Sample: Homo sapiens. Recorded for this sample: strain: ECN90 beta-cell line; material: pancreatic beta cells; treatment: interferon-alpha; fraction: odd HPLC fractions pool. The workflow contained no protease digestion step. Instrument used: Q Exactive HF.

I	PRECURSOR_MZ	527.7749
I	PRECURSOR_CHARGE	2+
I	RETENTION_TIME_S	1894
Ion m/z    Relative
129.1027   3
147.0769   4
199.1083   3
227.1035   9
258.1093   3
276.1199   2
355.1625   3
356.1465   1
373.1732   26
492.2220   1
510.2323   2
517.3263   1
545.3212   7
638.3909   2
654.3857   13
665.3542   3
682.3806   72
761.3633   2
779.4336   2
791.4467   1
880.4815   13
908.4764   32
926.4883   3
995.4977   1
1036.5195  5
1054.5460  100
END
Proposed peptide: RQLFHPEQ [0.50]; RQIFHPEQ [0.50]
These differ only by I and L, which have the same mass.
Peak identities, assuming the first:
- precursor, 1054.5460
- b5, 682.3806
- b7, 908.4764
- y3, 373.1732
- a7, 880.4815
- a5, 654.3857
- internal-PE, 227.1035
- b4, 545.3212
- y1, 147.0769
- y2-H2O, 258.1093
- b5-NH3, 665.3542
- y3-H2O, 355.1625
- internal-PE-CO, 199.1083
- b6, 779.4336
- y2, 276.1199
- y4, 510.2323
- a4, 517.3263
- y4-H2O, 492.2220
- y3-NH3, 356.1465